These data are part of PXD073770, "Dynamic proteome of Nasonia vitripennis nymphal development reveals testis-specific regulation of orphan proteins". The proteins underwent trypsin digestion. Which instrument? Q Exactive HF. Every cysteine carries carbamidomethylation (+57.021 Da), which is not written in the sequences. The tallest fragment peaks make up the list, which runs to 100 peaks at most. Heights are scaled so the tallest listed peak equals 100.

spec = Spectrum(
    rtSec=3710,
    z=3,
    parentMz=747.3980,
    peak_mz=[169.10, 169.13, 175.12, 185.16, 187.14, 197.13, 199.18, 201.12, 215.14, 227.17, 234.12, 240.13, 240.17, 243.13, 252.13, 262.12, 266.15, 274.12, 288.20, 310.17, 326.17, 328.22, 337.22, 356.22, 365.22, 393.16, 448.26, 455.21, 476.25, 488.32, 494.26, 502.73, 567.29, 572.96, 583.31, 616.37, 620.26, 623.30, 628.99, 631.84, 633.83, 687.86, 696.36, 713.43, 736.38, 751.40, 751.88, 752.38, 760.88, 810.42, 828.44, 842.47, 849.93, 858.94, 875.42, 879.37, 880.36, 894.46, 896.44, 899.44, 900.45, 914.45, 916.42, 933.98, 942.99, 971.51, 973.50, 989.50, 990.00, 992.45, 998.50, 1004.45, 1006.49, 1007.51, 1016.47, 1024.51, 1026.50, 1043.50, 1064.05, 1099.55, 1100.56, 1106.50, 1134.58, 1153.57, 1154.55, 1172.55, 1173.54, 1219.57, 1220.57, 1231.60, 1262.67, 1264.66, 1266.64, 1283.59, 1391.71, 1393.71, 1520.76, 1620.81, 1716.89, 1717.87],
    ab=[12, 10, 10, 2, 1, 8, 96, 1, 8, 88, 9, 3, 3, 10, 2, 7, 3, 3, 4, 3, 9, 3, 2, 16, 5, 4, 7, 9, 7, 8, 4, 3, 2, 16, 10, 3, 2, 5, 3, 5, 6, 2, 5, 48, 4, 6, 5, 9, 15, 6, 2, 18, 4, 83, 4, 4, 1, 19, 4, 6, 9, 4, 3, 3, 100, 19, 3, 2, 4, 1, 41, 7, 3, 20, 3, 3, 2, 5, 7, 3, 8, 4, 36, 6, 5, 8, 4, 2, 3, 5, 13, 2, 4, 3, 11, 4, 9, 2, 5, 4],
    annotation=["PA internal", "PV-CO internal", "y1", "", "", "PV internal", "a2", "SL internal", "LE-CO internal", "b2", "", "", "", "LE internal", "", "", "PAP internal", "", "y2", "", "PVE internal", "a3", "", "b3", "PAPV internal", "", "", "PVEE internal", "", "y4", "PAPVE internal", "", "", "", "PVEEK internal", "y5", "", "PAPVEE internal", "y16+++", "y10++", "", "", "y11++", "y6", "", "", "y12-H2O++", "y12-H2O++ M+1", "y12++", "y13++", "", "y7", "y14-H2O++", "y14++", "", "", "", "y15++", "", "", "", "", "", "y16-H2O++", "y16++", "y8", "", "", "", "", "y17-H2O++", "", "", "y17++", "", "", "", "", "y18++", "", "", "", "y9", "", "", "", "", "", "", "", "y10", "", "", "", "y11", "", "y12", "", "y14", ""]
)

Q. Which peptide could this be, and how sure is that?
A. ILEPAPVEEKYEEPQSLIR (confidence 0.99)